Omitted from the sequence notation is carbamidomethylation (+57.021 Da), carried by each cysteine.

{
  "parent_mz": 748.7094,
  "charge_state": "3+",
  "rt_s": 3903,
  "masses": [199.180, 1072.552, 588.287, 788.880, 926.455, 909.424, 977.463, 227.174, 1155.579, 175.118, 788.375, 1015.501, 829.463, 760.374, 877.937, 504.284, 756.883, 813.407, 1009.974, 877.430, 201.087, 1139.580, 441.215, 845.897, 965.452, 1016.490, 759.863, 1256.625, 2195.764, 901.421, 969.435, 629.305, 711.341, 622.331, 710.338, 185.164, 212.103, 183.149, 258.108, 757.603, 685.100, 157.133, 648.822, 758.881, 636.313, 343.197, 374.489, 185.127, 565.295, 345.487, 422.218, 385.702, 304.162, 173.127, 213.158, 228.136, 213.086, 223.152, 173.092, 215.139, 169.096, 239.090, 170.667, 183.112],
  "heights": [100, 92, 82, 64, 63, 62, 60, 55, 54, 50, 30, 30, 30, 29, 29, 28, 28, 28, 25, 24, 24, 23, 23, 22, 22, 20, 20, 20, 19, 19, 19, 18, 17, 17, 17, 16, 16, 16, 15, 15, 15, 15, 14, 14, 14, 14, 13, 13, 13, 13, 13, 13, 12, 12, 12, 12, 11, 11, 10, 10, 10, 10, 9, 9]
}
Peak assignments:
m/z 199.180: a2
m/z 1072.552: y9
m/z 588.287: y4
m/z 909.424: y17^2+
m/z 227.174: b2
m/z 1155.579: y10-64
m/z 175.118: y1
m/z 788.375: y14^2+
m/z 829.463: y6
m/z 877.937: y17-64^2+ isotope
m/z 877.430: y17-64^2+
m/z 441.215: y3
m/z 965.452: y18-17^2+
m/z 759.863: y13^2+
m/z 1256.625: y11-64
m/z 711.341: y12^2+
m/z 258.108: internal-AEG
m/z 304.162: y2
Candidate: IIAEGANGPTTM(ox)GADKIFHER (near certain)
Formula: C96H154N28O32S | Share of listed intensity explained: 45% | Cleavages seen: 11 of 20 | Protein: glutamate dehydrogenase [NAD(P)(+)] (MEDL_31120, A0A8S3SAR2) | Residues: 398-418 | Stretches of unproven order: A3-E4, G5-N7, T10-M12, G13-D15, K16-I17

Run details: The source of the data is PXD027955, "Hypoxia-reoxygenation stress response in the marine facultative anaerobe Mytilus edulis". The sample was prepared from Mytilus edulis. Conditions of this sample: material: digestive gland mitochondria; extract: phosphoprotein enrichment; treatment: normoxic control. Protease for the digest: trypsin. Which instrument? Q Exactive.